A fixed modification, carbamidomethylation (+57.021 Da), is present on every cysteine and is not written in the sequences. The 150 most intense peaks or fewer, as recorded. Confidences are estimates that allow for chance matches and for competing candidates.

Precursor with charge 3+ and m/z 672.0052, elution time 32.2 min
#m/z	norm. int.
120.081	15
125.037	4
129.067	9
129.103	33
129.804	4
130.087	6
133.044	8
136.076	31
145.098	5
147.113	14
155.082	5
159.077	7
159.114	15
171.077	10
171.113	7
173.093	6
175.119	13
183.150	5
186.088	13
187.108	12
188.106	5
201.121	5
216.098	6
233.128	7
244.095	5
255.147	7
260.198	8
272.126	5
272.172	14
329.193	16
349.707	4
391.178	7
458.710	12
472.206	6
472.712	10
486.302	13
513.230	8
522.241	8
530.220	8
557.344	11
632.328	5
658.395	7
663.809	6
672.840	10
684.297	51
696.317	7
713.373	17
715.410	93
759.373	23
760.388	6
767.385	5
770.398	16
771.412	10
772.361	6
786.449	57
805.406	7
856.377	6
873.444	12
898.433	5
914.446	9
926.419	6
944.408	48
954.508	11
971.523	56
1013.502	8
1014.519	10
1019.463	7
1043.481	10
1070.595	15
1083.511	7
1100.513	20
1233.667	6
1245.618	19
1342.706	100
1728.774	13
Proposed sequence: KN[Deamidated]GN[Deamidated]GGPGPYVGQAGTATLPR (probable)
Chemical formula: C86H136N26O30; Precursor error: +1.1 ppm; Backbone bonds with an ion: 14 of 20; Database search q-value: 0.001
Ion assignments: y1 +R = 175.119; y2 +P = 272.172; y4 +TL = 486.302; y5 +A = 557.344; y6 +T = 658.395; y7 +G = 715.410; y8 +A = 786.449; y10 +GQ = 971.523; y11 +V = 1070.595; y12 +Y = 1233.667; y16²⁺ = 771.412; b6 = 530.220; b8 +PG = 684.297; b9²⁺ +P = 391.178; b10 +Y = 944.408; b10²⁺ = 472.712; b11 +V = 1043.481; b11²⁺ = 522.241; b12 +G = 1100.513; y2-NH3 = 255.147; y10-NH3 = 954.508; b10-H2O = 926.419; b11-H2O²⁺ = 513.230; int AG = 129.067; int TA-CO = 145.098; int GP = 155.082; int GT = 159.077; int TA = 173.093; int GQ = 186.088; imm. Y = 136.076

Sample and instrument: Organism(s): Homo sapiens. The sample: material: laser-microdissected glomeruli (FFPE kidney biopsy). Digestion of the proteins employed trypsin.